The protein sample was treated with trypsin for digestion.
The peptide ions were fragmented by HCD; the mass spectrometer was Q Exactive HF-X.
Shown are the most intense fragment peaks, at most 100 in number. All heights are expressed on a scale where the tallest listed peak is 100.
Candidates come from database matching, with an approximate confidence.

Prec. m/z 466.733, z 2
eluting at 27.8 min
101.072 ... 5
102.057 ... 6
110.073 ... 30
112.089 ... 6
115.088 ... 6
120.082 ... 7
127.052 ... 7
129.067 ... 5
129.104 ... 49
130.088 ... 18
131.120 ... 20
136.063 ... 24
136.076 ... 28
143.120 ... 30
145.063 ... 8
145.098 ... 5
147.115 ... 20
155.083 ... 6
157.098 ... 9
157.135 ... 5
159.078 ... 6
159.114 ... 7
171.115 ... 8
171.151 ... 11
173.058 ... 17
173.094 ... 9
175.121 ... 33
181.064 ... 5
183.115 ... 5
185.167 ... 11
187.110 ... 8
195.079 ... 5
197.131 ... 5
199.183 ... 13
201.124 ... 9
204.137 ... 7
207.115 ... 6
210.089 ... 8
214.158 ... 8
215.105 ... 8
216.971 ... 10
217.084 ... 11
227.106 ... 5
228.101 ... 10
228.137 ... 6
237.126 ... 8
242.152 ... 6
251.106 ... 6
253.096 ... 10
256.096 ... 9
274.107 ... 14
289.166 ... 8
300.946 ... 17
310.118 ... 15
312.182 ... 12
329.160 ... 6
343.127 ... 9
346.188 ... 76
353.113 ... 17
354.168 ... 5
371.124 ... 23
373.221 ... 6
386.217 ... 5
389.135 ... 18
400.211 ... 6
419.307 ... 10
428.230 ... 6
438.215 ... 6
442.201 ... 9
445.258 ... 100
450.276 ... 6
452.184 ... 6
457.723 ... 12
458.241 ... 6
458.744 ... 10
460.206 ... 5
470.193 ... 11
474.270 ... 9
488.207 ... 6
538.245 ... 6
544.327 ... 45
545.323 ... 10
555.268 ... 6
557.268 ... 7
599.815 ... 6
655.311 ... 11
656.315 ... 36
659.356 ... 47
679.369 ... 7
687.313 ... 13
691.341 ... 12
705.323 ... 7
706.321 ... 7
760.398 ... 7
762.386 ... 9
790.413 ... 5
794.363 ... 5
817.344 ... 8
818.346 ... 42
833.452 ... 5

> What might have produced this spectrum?
N[Deamidated]GTDVVGNR, probability 0.99

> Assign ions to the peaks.
175.121  y1
289.166  y2
346.188  y3
445.258  y4
544.327  y5
659.356  y6
760.398  y7
173.058  b2
274.107  b3
389.135  b4
488.207  b5
329.160  y3-17
428.230  y4-17
400.211  y8-18(2+)
256.096  b3-18
371.124  b4-18
470.193  b5-18
145.063  a2
457.723  p-18(2+)
112.089  immonium R-17

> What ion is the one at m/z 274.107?
The peak at m/z 274.107 is assigned to b3, which represents the first 3 residues (NGT), charge 1+.

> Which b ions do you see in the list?
b2, b3, b4 and b5.